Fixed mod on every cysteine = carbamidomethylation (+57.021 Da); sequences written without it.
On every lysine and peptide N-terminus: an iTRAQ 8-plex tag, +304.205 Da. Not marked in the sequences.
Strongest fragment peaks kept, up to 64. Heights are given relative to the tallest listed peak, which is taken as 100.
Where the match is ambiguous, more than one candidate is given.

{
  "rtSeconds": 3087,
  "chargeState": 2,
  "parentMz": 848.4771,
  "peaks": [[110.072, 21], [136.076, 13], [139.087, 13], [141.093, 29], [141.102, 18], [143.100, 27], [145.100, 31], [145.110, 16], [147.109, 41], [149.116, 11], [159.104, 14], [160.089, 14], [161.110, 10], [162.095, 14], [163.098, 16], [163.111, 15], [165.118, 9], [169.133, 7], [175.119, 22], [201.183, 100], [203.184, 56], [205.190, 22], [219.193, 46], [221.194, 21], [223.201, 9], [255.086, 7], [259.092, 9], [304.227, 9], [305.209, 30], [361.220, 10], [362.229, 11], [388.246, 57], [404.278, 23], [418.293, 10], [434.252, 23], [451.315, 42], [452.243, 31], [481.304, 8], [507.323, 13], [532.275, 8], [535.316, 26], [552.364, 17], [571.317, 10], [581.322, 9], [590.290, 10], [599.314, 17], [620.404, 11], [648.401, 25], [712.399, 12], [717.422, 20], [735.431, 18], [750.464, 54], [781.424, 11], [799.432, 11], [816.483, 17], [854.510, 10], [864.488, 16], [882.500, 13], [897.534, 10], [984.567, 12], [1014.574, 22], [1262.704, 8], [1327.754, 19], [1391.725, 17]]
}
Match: M[Oxidation]FLSFPTTK
Match confidence: 0.99
Could also be: none in contention
PTMs: oxidation on M1
Theoretical neutral mass: 1694.9527 Da
Bonds covered: 7 of 8
Measured neutral mass: 1694.940 Da
Stretches of unproven order: P6-T7
Peak identities: 451.315 is y1+, 552.364 is y2+, 750.464 is y4+, 897.534 is y5+, 984.567 is y6+, 452.243 is b1+, 599.314 is b2+, 712.399 is b3+, 799.432 is b4+, 535.316 is b2-CH4SO+, 648.401 is b3-CH4SO+, 735.431 is b4-CH4SO+, 781.424 is b4-H2O+, 882.500 is b5-CH4SO+, 571.317 is a2+, 816.483 is precursor-CH4SO++

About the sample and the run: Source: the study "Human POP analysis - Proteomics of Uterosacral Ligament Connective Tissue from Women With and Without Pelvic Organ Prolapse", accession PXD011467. The sample was sourced from Homo sapiens. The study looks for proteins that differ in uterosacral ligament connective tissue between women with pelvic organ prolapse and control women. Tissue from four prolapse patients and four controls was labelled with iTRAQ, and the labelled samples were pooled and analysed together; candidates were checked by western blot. Conditions of this sample: material: uterosacral ligament connective tissue. The enzyme used for digestion was trypsin. Data acquired on Q Exactive.